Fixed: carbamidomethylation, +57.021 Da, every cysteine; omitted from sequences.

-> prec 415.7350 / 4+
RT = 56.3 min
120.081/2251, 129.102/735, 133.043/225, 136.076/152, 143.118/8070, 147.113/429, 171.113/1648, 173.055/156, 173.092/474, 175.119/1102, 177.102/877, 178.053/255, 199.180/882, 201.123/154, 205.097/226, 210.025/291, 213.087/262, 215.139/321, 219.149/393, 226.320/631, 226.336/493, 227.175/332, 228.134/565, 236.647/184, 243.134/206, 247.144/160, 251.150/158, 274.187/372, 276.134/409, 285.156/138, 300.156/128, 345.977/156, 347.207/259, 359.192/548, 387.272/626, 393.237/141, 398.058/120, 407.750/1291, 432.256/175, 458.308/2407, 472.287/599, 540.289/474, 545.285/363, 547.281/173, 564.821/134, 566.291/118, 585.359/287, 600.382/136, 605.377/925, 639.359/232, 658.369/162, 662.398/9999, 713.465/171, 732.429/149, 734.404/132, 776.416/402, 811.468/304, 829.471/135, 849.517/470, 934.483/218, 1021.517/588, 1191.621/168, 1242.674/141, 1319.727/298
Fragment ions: y_1 at 175.119, y_4 at 540.289, y_5 at 639.359, y_6 at 776.416, y_8 at 934.483, y_9 at 1021.517, y_11 at 1191.621, y_13^4+ at 359.192, b_2 at 227.175, b_14-18^2+ at 734.404, a_2 at 199.180
Ranked matches:
- LLLEGISSAHVN(+0.98)HLR 85%
- other 15%
Elemental formula: C73H122N22O22
Explained intensity: 11%
Protein match: Endophilin-B2 (Sh3glb2, Q5PPJ9)
Position in protein: 241-255
Neutral mass: 1658.911 Da
Residues the ladder does not order: L3-E4, G5-I6, S8-A9, N12-L14

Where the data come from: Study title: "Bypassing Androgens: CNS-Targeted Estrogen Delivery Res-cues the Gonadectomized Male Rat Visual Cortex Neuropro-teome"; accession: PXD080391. Sample origin: Rattus norvegicus. The sample: strain: Brown Norway; material: visual cortex; treatment: orchiectomy. The proteins were cleaved with trypsin. Note that the instrument was Orbitrap Exploris 480.